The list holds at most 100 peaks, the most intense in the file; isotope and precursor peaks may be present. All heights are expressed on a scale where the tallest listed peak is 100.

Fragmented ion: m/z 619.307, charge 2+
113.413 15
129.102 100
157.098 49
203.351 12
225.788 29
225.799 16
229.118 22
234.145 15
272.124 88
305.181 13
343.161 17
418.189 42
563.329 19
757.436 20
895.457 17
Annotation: 129.102 (a(1)+), 272.124 (b(2)+), 157.098 (b(1)+), 895.457 (y(9)+), 343.161 (b(3)+), 234.145 (y(2)+), 305.181 (y(3)+)
Candidates: {"(+43.01)-IDATSASMLASK": "40%"}

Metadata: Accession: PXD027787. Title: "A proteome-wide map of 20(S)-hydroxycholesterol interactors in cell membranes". The sample was obtained from Mus musculus. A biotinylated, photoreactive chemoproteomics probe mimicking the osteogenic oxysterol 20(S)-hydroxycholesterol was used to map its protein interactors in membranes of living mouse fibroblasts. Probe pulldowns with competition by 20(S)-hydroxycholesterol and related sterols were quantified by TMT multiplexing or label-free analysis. For digestion, trypsin was used. Fragmentation technique: HCD.